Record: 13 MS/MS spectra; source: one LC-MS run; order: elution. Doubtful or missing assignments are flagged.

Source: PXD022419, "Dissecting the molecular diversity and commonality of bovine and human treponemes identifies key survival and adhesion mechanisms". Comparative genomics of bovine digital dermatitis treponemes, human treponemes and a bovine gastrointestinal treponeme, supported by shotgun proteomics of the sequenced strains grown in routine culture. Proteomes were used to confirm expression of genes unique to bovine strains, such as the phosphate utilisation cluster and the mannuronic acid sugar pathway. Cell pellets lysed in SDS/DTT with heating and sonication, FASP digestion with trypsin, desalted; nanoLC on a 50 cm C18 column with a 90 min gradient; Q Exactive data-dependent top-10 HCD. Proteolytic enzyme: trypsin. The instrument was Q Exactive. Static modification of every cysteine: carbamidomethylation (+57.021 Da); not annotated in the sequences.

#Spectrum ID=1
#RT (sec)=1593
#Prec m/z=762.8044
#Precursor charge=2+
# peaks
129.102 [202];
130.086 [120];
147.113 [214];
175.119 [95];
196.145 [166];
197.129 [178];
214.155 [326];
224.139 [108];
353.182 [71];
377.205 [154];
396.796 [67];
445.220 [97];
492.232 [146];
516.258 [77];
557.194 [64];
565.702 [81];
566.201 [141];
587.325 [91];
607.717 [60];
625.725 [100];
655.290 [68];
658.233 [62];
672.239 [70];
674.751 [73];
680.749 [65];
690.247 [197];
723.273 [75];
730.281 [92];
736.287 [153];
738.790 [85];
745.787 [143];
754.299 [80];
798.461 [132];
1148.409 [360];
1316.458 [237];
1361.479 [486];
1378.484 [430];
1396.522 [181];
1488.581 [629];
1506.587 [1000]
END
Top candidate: QIEASSSEYDTEK + a calcium ion in place of two protons (+37.947 Da) (site open) (low, 40%)
Peaks accounted for: 147.113 -> y1 +K, 377.205 -> y3 +TE, 492.232 -> y4 +D, 655.290 -> y5 +Y, 1396.522 -> y12, 1148.409 -> b10, 1378.484 -> b12 +TE, 129.102 -> y1-H2O, 130.086 -> y1-NH3, 224.139 -> b2-H2O, 353.182 -> b3-H2O, 1361.479 -> b12-NH3, 214.155 -> a2, 754.299 -> precursor-NH3++

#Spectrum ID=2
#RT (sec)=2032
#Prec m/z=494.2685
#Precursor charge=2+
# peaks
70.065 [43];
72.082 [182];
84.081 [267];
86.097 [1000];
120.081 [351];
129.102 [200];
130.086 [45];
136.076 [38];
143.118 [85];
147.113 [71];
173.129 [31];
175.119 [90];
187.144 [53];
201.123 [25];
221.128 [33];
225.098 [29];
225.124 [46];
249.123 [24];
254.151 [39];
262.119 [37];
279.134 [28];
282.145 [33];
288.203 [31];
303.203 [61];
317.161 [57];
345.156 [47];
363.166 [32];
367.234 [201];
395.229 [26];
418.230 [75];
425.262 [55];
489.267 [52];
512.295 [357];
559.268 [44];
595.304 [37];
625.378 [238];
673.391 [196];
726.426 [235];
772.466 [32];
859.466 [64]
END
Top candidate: GGFTISHLR (fairly high, 90%)
Mods: none
Monoisotopic mass: 986.5298 Da
Cleavage: one end was not made by the enzyme
Peaks accounted for: 175.119 -> y1 +R, 288.203 -> y2 +L, 425.262 -> y3 +H, 512.295 -> y4 +S, 625.378 -> y5 +I, 726.426 -> y6 +T, 262.119 -> b3 +GGF, 363.166 -> b4 +T, 345.156 -> b4-H2O, 173.129 -> int. IS-CO, 201.123 -> int. IS, 221.128 -> int. FT-CO, 225.098 -> int. SH, 249.123 -> int. FT, 86.097 -> imm L/I, 120.081 -> imm F

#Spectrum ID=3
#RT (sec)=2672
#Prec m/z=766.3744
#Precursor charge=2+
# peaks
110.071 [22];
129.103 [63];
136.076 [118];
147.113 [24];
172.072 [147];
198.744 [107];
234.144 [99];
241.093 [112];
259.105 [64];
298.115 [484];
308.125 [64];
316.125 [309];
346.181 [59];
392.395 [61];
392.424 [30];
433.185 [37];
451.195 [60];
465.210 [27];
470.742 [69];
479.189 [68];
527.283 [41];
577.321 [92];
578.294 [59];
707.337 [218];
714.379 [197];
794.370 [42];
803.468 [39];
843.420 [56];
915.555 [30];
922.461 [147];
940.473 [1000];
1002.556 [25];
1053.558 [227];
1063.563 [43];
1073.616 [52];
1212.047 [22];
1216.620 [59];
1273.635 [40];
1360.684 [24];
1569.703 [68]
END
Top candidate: [Carbamyl]-GASGYLPEHTLESK (fairly high, 90%)
Mods: carbamylation on the N-terminus
Monoisotopic mass: 1530.7314 Da
Peaks accounted for: 147.113 -> y1 +K, 234.144 -> y2 +S, 577.321 -> y5 +TLE, 714.379 -> y6 +H, 843.420 -> y7 +E, 940.473 -> y8 +P, 470.742 -> y8++, 1053.558 -> y9 +L, 527.283 -> y9++, 1216.620 -> y10 +Y, 1273.635 -> y11 +G, 1360.684 -> y12 +S, 172.072 -> b2 +[Carbamyl]-GA, 259.105 -> b3 +S, 316.125 -> b4 +G, 479.189 -> b5 +Y, 129.103 -> y1-H2O, 922.461 -> y8-H2O, 241.093 -> b3-H2O, 298.115 -> b4-H2O, 451.195 -> a5, 308.125 -> int. SGY, 465.210 -> int. PEHT, 578.294 -> int. PEHTL, 707.337 -> int. PEHTLE, 110.071 -> imm H, 136.076 -> imm Y

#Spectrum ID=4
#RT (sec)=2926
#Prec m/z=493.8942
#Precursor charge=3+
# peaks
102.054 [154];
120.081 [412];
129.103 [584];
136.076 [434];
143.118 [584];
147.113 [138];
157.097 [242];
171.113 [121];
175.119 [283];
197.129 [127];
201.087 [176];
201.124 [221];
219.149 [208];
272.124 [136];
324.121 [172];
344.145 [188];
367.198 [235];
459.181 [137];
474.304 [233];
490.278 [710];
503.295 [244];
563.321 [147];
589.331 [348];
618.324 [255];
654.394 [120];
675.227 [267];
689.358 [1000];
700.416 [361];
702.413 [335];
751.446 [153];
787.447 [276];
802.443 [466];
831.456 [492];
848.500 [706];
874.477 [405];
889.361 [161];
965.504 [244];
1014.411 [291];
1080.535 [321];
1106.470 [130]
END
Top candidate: GSTYVELEPVYGK, carrying a calcium ion in place of two protons (+37.947 Da) at an undetermined site (low, 40%)
Peaks accounted for: 147.113 -> y1 +K, 367.198 -> y3 +YG, 563.321 -> y5 +PV, 675.227 -> b6, 1014.411 -> b9 +LEP, 129.103 -> y1-H2O, 102.054 -> imm E, 136.076 -> imm Y

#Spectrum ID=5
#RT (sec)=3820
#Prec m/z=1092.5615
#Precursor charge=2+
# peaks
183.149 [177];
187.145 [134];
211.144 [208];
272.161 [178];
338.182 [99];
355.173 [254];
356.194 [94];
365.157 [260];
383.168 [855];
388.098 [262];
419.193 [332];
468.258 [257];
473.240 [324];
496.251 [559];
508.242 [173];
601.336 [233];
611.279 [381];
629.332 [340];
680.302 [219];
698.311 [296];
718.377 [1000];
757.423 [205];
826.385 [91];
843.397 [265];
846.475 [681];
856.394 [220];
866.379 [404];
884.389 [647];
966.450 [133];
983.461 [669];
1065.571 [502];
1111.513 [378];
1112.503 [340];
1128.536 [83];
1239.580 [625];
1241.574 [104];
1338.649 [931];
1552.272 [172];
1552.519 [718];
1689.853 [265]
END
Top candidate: SASHIDSWVQQVKPIFDK[Formyl]A (fairly high, 85%)
Mods: formylation on K18
Monoisotopic mass: 2183.1011 Da
Peaks accounted for: 508.242 -> y4, 718.377 -> y6 +PI, 846.475 -> y7 +K, 601.336 -> y10++ +QQV, 383.168 -> b4, 496.251 -> b5 +I, 611.279 -> b6 +D, 698.311 -> b7 +S, 884.389 -> b8 +W, 983.461 -> b9 +V, 1111.513 -> b10 +Q, 1239.580 -> b11 +Q, 1338.649 -> b12 +V, 365.157 -> b4-H2O, 680.302 -> b7-H2O, 866.379 -> b8-H2O, 355.173 -> a4, 468.258 -> a5, 856.394 -> a8, 183.149 -> int. PI-CO, 211.144 -> int. PI, 338.182 -> int. SHI, 356.194 -> int. VQQ, 419.193 -> int. FDK[Formyl], 473.240 -> int. PIFD, 629.332 -> int. PIFDK[Formyl]

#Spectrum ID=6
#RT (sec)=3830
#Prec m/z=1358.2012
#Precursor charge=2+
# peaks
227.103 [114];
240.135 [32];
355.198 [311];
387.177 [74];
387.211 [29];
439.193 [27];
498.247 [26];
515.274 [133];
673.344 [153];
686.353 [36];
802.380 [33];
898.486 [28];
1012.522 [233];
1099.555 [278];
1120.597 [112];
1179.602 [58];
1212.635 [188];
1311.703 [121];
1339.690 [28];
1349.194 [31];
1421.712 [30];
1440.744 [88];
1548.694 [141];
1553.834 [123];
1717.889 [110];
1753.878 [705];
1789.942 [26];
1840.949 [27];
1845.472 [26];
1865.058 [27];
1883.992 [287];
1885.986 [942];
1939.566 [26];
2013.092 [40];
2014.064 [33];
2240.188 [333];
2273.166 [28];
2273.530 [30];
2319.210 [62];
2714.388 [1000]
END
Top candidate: ANTSTPEKPAYLEVLSPIEGTPGWR via the M+2 peak (fairly high, 90%)
Mods: none
Monoisotopic mass: 2712.3759 Da
Peaks accounted for: 515.274 -> y4, 673.344 -> y6 +GT, 802.380 -> y7 +E, 1012.522 -> y9 +PI, 1099.555 -> y10 +S, 1212.635 -> y11 +L, 1311.703 -> y12 +V, 1440.744 -> y13 +E, 1553.834 -> y14 +L, 2013.092 -> y18, 498.247 -> y4-NH3, 355.198 -> int. PEK, 686.353 -> int. PEKPAY

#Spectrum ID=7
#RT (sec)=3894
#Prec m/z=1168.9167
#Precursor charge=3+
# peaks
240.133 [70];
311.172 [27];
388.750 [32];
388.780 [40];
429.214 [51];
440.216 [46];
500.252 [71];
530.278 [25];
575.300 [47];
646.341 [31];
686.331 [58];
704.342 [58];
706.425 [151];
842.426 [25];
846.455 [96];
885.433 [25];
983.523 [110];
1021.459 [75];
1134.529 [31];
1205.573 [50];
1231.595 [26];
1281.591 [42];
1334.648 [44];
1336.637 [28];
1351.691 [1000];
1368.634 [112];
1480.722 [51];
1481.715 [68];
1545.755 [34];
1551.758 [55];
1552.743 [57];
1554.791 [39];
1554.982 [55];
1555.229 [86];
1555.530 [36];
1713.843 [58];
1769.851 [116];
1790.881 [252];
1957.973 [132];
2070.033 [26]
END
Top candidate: EIGFAWIQVDEKEPAPAAAEPAAEHSLAEDLAK via the M+1 peak (fairly high, 90%)
Mods: none
Monoisotopic mass: 3502.7256 Da
Peaks accounted for: 575.300 -> y5, 646.341 -> y6 +A, 846.455 -> y8 +SL, 983.523 -> y9 +H, 1351.691 -> y13, 1480.722 -> y14 +E, 1551.758 -> y15 +A, 1790.881 -> y18 +PAA, 704.342 -> b6, 1545.755 -> b13, 1713.843 -> b15 +PA, 1334.648 -> y13-NH3, 2070.033 -> y21-H2O, 429.214 -> b4-H2O, 500.252 -> b5-H2O, 686.331 -> b6-H2O, 240.133 -> int. APA, 311.172 -> int. APAA, 440.216 -> int. PAAAE, 1481.715 -> y14 M+1

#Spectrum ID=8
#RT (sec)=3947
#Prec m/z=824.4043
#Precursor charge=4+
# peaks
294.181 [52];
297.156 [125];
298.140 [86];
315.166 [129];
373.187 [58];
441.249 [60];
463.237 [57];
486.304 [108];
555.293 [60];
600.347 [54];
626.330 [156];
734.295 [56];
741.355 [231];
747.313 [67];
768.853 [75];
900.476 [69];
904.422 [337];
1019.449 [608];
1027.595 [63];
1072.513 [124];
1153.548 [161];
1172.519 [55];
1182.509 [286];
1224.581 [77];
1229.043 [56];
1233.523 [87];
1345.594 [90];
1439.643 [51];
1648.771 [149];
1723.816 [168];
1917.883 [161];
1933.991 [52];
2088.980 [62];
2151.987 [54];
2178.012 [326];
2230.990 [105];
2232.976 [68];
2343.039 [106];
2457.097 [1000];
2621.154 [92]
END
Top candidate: MIAFIGGAQIDPYGNVNSTCIGDYHNPITR (low, 60%)
Peaks accounted for: 486.304 -> y4, 600.347 -> y5 +N, 900.476 -> y7 +YH, 1072.513 -> y9 +GD, 1917.883 -> y17, 2178.012 -> y19 +PY, 463.237 -> b4

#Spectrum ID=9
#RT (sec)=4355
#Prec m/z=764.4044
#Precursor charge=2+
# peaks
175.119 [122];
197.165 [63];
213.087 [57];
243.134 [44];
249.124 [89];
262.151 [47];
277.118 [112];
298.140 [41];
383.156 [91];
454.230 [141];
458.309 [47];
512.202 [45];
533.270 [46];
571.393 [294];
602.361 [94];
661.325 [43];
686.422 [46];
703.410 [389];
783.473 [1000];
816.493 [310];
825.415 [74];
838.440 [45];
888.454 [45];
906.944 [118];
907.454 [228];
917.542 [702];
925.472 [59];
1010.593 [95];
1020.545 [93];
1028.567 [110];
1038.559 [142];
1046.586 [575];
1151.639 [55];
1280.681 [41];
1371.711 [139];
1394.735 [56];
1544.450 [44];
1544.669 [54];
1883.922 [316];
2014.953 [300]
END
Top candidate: GVN[Ammonia-loss]DLETLTNSLLR (medium, 70%)
Peaks accounted for: 175.119 -> y1 +R, 602.361 -> y5, 703.410 -> y6 +T, 816.493 -> y7 +L, 917.542 -> y8 +T, 1046.586 -> y9 +E, 1371.711 -> y12 +N[Ammonia-loss]DL, 1028.567 -> y9-H2O

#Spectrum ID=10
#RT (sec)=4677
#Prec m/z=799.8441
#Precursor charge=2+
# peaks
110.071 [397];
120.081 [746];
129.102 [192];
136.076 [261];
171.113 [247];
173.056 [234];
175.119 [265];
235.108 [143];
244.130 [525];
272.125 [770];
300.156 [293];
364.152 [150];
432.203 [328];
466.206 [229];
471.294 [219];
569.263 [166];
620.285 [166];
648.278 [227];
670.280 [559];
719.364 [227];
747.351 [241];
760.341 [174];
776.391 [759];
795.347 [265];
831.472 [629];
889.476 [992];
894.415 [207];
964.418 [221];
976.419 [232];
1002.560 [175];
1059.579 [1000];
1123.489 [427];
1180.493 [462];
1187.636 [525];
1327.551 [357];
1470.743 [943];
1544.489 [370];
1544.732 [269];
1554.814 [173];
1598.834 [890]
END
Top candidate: DGVFSEFFHVNDAD (fairly high, 85%)
Mods: none
Monoisotopic mass: 1597.6685 Da
Cleavage: one end was not made by the enzyme
Peaks accounted for: 670.280 -> y6, 964.418 -> y8 +FF, 1180.493 -> y10 +SE, 1327.551 -> y11 +F, 173.056 -> b2 +DG, 272.125 -> b3 +V, 244.130 -> a3, 364.152 -> int. FSE, 432.203 -> int. FFH, 466.206 -> int. HVND, 110.071 -> imm H, 120.081 -> imm F

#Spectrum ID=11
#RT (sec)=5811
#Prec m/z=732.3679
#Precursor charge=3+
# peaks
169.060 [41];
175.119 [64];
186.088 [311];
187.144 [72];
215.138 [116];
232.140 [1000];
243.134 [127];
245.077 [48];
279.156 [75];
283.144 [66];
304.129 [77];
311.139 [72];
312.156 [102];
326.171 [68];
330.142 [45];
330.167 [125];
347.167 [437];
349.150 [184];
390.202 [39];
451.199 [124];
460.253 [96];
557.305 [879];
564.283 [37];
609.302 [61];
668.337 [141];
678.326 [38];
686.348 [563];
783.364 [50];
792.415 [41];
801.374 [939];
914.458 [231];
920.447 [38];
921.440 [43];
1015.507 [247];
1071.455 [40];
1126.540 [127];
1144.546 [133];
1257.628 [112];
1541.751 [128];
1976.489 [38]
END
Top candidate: ANYFLESILETLDEPLN[Deamidated]GR (high, 99%)
Mods: deamidation on N17
Monoisotopic mass: 2194.0794 Da
Peaks accounted for: 175.119 -> y1 +R, 232.140 -> y2 +G, 347.167 -> y3 +N[Deamidated], 460.253 -> y4 +L, 557.305 -> y5 +P, 279.156 -> y5++, 686.348 -> y6 +E, 801.374 -> y7 +D, 914.458 -> y8 +L, 1015.507 -> y9 +T, 1144.546 -> y10 +E, 1257.628 -> y11 +L, 186.088 -> b2 +AN, 349.150 -> b3 +Y, 609.302 -> b5 +FL, 330.142 -> y3-NH3, 668.337 -> y6-H2O, 783.364 -> y7-H2O, 1126.540 -> y10-H2O, 169.060 -> b2-NH3, 920.447 -> b8-H2O, 921.440 -> b8-NH3, 187.144 -> int. TL-CO, 215.138 -> int. TL, 243.134 -> int. LE, 245.077 -> int. DE, 283.144 -> int. YF-CO, 311.139 -> int. YF, 312.156 -> int. LES-H2O, 326.171 -> int. PLN[Deamidated], 330.167 -> int. LES, 390.202 -> int. FLE

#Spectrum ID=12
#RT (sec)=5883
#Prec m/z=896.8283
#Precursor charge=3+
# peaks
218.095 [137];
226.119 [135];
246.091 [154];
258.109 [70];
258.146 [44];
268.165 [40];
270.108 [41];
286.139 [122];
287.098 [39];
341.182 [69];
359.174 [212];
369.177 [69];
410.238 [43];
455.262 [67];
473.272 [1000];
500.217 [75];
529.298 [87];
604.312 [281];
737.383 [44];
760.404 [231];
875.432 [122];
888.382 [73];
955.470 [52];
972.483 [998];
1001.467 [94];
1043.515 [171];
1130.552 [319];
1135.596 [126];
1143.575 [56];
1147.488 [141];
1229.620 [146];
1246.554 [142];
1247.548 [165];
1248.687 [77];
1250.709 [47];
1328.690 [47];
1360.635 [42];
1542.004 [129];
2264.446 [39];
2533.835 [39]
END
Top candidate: DGIFPGFIAPAGIAIIN[Deamidated]GLLYAADAVK (low, 50%)
Peaks accounted for: 737.383 -> y7, 1135.596 -> y11, 1248.687 -> y12 +I, 286.139 -> b3 +DGI, 1143.575 -> b12, 473.272 -> y9-H2O++, 258.146 -> a3, 226.119 -> int. PAG, 258.109 -> int. AAD, 410.238 -> int. PAGIA

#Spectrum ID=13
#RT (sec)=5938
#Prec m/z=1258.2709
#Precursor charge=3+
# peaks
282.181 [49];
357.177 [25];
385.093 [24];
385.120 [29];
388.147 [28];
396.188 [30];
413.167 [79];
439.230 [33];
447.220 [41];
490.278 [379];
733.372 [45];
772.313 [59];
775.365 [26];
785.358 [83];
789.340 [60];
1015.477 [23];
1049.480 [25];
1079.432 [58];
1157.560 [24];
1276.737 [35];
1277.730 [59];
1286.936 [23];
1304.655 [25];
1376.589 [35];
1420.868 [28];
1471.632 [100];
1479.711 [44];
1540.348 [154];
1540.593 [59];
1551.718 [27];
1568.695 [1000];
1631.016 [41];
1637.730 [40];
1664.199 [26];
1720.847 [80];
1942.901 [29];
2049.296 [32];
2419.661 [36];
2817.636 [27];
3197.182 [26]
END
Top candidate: INELLSCLM[Oxidation]TLLPEGEPLYPPDFYTDQDPAFR via the M+2 peak (low, 60%)
Peaks accounted for: 490.278 -> y4, 733.372 -> y6 +QD, 1471.632 -> y12, 1568.695 -> y13 +P, 357.177 -> b3 +INE, 1304.655 -> b11, 413.167 -> int. PEGE